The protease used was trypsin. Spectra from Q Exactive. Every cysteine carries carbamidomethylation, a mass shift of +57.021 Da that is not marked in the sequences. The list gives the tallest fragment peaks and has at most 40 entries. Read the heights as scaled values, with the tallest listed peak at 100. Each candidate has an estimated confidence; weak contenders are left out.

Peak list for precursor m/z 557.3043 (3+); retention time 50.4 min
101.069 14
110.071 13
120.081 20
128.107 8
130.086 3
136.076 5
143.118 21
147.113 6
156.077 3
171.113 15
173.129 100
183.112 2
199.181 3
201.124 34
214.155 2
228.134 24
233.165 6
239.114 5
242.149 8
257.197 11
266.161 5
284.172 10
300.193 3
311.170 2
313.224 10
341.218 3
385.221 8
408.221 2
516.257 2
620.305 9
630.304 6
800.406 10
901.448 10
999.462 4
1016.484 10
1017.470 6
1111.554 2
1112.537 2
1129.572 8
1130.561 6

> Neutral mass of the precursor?
Mass (neutral) 1668.891 Da, computed as (m/z − 1.00728) × 3.

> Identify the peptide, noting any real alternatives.
TVVAGIIDTGINMTHK
ID confidence: very high

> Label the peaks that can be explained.
* 147.11 = y1
* 284.17 = y2
* 385.22 = y3
* 516.26 = y4
* 630.30 = y5
* 800.41 = y7
* 901.45 = y8
* 1016.48 = y9
* 1129.57 = y10
* 201.12 = b2
* 300.19 = b3
* 130.09 = y1-NH3
* 266.16 = y2-H2O
* 999.46 = y9-NH3
* 1111.55 = y10-H2O
* 1112.54 = y10-NH3
* 183.11 = b2-H2O
* 173.13 = a2
* 143.12 = int VA-CO
* 171.11 = int VA
* 228.13 = int IN
* 239.11 = int TH
* 242.15 = int AGI
* 341.22 = int VAGI
* 110.07 = imm H

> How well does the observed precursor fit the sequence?
Theoretical m/z 557.3029; mass error +2.5 ppm.

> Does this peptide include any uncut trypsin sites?
No.

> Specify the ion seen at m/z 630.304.
m/z 630.304 is identified as y5, representing the last 5 residues (NMTHK), charge 1+.

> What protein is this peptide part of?
Dentilisin component prtP like protein (prtP, S6A8U2, Treponema pedis), residues 185 to 200.